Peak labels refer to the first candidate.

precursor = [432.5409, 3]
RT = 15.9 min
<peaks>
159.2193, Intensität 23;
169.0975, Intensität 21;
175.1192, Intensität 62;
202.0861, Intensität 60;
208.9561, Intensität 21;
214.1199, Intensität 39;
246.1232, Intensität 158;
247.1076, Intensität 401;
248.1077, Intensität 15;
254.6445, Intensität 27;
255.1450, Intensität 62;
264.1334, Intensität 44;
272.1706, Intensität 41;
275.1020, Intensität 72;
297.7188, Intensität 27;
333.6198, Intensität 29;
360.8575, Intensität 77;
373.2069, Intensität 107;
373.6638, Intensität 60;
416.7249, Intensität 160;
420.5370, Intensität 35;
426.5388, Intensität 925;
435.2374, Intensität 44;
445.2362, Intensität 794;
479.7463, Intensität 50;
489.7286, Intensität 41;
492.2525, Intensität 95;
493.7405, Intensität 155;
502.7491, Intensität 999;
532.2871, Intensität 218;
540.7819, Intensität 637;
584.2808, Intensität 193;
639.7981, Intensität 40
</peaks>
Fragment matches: 175.1192 (y1+), 272.1706 (y2+), 435.2374 (y3+), 532.2871 (y4+), 373.2069 (y6++), 416.7249 (y7++), 445.2362 (y8++), 502.7491 (y9++), 584.2808 (y10++), 255.1450 (y2-NH3+), 493.7405 (y9-H2O++), 275.1020 (b2-NH3+), 373.6638 (b7-H2O++), 264.1334 (a2+), 426.5388 (precursor-H2O+++)
Match: QYDGSGRPYPR
Match confidence: 99%
Molecular formula: C56H82N18O18; Theoretical neutral mass: 1294.6054 Da; Share of listed intensity explained: 69%; Cleavages seen: 9 of 10; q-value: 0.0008; Order not shown by the fragments: G6-R7

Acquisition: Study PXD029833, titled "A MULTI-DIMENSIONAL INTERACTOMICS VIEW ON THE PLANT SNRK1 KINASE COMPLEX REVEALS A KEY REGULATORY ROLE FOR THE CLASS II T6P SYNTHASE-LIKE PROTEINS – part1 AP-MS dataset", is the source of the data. Sample from Arabidopsis thaliana. Proteins were digested with trypsin.